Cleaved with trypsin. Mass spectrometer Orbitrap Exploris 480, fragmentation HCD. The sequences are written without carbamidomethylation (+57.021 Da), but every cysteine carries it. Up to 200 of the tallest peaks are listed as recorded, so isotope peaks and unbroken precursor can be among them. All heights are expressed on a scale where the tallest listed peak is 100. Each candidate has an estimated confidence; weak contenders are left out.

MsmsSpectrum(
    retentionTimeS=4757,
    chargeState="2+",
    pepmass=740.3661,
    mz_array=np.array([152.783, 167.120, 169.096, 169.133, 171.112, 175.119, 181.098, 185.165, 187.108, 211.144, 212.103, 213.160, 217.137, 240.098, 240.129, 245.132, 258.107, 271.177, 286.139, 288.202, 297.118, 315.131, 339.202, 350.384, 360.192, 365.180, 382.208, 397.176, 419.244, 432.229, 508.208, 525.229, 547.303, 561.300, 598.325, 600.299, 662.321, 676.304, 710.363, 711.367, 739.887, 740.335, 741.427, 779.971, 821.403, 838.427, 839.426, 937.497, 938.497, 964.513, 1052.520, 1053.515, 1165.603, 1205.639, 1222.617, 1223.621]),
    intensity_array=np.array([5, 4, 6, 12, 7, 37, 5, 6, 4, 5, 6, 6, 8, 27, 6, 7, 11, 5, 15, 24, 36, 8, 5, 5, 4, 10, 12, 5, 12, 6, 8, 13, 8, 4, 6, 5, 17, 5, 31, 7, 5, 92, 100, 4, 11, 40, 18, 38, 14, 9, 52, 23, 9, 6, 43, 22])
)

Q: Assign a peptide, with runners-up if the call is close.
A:
* EQGLDVQYQMLR (0.99)

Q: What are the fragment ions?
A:
ion	m/z
y8	1052.520
y10	1222.617
y6	838.427
y7	937.497
y1	175.119
b3-H2O	297.118
y5	710.363
b2-H2O	240.098
y2	288.202
y8 isotope	1053.515
y10 isotope	1223.621
y6 isotope	839.426
internal-GLD	286.139
y7 isotope	938.497
b5-H2O	525.229
y3	419.244
b2	258.107
y6-NH3	821.403
y9	1165.603
internal-ML-CO	217.137
y4	547.303
b3	315.131
y5 isotope	711.367
internal-GL	171.112
internal-ML	245.132
y2-NH3	271.177

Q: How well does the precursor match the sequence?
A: We calculate m/z 740.3667, so the error is -0.8 ppm.

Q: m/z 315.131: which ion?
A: m/z 315.131 is assigned as b3, that is, the first 3 residues (EQG), charge 1+.

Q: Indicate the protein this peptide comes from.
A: Periplasmic tricarboxylate binding receptor (TctC) (tctC, Q1LBI8), residues 250 to 261.